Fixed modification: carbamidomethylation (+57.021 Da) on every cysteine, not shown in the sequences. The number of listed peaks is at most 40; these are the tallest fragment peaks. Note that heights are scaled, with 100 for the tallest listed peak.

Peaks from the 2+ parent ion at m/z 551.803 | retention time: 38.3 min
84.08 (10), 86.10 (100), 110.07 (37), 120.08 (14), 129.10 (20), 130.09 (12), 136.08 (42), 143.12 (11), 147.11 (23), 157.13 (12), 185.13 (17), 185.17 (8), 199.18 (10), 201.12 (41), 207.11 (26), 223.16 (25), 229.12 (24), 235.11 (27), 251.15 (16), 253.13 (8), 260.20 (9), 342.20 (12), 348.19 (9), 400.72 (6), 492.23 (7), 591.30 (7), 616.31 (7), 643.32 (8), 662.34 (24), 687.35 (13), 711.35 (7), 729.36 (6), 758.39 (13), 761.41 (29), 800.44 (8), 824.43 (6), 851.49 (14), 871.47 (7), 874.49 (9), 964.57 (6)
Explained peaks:
y1 +K	147.11
y4 +TDE	492.23
y5 +V	591.30
y6 +A	662.34
y7 +V	761.41
y8 +I	874.49
b2 +DL	229.12
b3 +I	342.20
y1-18	129.10
y1-17	130.09
a2	201.12
imm. K-17	84.08
imm. L/I	86.10
Matches:
1. DLIVAVTDEK - secure, 99%
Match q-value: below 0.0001
Order not fixed by the main ion series: D1-L2, T7-E9

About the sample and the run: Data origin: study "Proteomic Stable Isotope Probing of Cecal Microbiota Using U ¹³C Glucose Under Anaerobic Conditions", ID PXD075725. Recorded for this sample: organism: mouse cecal microbiota; treatment: 100% U-13C glucose labelling; medium: deoxygenated M9 medium with 0.3 g/L sodium thioglycolate; setting: anaerobic incubation. Proteins were subjected to digestion with trypsin. Spectra from Orbitrap Fusion Lumos, fragmentation method HCD.